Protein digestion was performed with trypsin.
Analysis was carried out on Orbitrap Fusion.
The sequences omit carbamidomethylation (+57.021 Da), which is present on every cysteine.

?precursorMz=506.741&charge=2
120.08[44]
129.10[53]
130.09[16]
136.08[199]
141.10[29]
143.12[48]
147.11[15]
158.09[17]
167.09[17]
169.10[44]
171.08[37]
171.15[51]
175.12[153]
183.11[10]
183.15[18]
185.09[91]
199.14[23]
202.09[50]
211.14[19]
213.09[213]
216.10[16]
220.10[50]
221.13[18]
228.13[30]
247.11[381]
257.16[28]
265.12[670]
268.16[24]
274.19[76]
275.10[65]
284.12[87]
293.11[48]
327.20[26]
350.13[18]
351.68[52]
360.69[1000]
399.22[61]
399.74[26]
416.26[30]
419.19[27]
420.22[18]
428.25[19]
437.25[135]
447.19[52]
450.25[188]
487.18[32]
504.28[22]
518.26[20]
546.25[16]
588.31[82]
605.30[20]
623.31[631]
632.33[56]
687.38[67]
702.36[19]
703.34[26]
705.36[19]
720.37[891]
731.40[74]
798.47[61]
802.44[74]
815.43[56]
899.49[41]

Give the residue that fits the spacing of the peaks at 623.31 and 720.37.
The residue mass of proline (P) is 97.05, which matches the gap of 97.06.

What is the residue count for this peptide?
It contains 8 residues.

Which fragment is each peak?
136.08: imm(Y), 158.09: y1-17, 175.12: y1, 185.09: internal-PD-28, 213.09: internal-PD, 257.16: y2-17, 265.12: a2, 274.19: y2, 275.10: b2-18, 284.12: internal-PDA, 293.11: b2, 350.13: internal-DAY, 351.68: y6-18(2+), 360.69: y6(2+), 420.22: y3-17, 437.25: y3, 447.19: internal-YPDA, 487.18: b4-18, 546.25: internal-PDAYV, 605.30: y5-18, 623.31: y5, 702.36: y6-18, 703.34: y6-17, 720.37: y6

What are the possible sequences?
1) EYPDAYVR	99%

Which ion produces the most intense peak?
The ion y6(2+) gives the peak at m/z 360.69; it corresponds to the last 6 residues (PDAYVR), charge 2+.

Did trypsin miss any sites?
None.

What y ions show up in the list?
y1, y2, y3, y5 and y6.